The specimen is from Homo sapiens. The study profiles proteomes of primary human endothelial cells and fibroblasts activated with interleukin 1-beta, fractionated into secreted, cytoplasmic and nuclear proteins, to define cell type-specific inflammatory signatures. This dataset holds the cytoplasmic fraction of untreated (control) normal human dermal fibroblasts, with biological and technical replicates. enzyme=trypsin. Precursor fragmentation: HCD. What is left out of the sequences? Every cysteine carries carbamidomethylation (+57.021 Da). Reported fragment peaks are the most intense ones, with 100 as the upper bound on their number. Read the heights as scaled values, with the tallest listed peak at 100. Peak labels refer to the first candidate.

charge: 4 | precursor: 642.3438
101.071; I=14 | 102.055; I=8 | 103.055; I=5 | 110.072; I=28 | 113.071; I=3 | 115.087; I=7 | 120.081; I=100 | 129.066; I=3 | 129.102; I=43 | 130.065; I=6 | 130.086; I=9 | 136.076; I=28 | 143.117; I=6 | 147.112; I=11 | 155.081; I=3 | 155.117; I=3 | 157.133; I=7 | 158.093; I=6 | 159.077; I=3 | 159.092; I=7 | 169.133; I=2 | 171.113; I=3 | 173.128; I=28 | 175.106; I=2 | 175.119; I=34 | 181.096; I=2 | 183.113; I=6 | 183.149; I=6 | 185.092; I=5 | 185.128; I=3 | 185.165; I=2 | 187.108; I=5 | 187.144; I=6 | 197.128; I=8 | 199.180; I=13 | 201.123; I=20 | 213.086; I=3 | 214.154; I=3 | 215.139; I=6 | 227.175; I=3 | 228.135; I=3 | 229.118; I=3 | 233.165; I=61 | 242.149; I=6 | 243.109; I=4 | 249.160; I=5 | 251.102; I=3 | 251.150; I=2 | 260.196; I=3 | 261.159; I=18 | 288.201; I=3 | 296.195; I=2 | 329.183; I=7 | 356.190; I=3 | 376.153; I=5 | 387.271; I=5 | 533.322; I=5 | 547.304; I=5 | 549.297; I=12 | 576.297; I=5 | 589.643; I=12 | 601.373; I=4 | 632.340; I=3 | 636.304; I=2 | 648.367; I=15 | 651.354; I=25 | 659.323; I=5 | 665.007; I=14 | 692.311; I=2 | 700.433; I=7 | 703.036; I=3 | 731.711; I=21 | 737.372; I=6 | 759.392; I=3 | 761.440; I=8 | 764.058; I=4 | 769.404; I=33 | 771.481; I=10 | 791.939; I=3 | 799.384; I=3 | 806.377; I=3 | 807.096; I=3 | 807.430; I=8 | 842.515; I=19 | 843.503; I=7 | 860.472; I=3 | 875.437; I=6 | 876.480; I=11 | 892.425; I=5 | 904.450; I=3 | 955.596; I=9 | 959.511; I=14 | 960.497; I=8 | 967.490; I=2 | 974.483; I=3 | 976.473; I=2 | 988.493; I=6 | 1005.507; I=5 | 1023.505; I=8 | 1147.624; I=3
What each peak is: y1 +R = 175.119; y5 = 547.304; y8 +DEL = 904.450; y12^2 = 651.354; y14^2 +GD = 737.372; y16^3 +HR = 589.643; y18^3 +PE = 665.007; y20^3 +SL = 731.711; y21^3 +L = 769.404; y22^3 +L = 807.096; b2 +FL = 261.159; y1-NH3 = 158.093; y16-NH3^2 = 875.437; y18-NH3^2 = 988.493; a2 = 233.165; int(AV-CO) = 143.117; int(AV) = 171.113; int(LS-CO) = 173.128; int(LS-H2O) = 183.113; int(LL-CO) = 199.180; int(LS) = 201.123; int(LL) = 227.175; int(AAV) = 242.149; int(PEHRGD) = 692.311; imm E = 102.055; imm H = 110.072; imm F = 120.081
Ranked matches:
1. FLLSLPEHRGDAAVRDELMAAVR	90%
Modifications: none
Chemical formula: C112H184N34O33S
Calculated mass: 2565.3486 Da
Precursor mass error: -1.0 ppm
Intensity explained: 51%
Bond coverage: 10 of 22
Source protein: 26S proteasome non-ATPase regulatory subunit 6 (PSMD6, Q15008)
Position in protein: 24-46
Neutral mass: 2565.346 Da
Order not shown by the fragments: S4-L5, P6-E7, H8-R9, G10-D11, A12-R15, D16-L18, M19-V22